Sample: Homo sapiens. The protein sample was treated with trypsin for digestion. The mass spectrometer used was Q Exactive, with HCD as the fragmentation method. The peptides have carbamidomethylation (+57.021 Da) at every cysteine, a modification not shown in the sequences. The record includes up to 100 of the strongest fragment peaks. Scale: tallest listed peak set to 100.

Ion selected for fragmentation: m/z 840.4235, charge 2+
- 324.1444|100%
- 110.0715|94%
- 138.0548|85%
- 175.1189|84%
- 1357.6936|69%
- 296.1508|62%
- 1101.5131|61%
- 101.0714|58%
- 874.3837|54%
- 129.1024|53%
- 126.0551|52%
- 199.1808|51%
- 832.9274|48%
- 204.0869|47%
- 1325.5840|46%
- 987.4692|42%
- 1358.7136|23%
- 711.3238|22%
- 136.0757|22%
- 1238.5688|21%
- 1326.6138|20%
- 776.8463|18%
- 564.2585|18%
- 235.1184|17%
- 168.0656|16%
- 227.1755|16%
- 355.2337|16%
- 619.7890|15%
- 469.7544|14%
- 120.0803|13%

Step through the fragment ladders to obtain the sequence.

The 2+ precursor at m/z 840.4235 corresponds to a neutral mass of 1678.832 Da.

y-ion ladder, read starting at the C-terminus, from H2O plus a proton (19.018):
y1 175.1189: +156.1011 = R
y(n) 564.2585: +389.1396 = a stretch that the mass alone does not identify
y(n) 711.3238: +147.0653 = F
y(n) 874.3837: +163.0599 = Y
y(n) 987.4692: +113.0855 = L/I
y(n) 1101.5131: +114.0439 = N
y(n) 1238.5688: +137.0557 = H
Delta (MH+ - last y): 441.27 = a stretch that the mass alone does not identify

b ions in order from the N-terminus, measured from a proton (1.007):
b2 227.1755: +226.1682 = perhaps L/I + L/I
b3 355.2337: +128.0582 = Q

b 355.2337 plus y 1238.5688 differs from the neutral mass plus two protons by 87.04 = S

What the steps support is <gap 226.1682>QSHNLYF<gap 389.1396>R; they leave the rest open. Any L could be I.

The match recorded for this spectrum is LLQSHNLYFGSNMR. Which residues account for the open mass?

Gap 226.1682 -> LL (226.168)
Gap 389.1396 -> GSNM (389.137)
The whole peptide comes to 1678.825 Da, against 1678.832 measured.

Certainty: 99%
Peak identities: 175.1189 -> y1; 564.2585 -> y5; 711.3238 -> y6; 874.3837 -> y7; 987.4692 -> y8; 1101.5131 -> y9; 1238.5688 -> y10; 619.7890 -> y10++; 227.1755 -> b2; 355.2337 -> b3; 199.1808 -> a2; 101.0714 -> imm. Q; 110.0715 -> imm. H; 120.0803 -> imm. F; 136.0757 -> imm. Y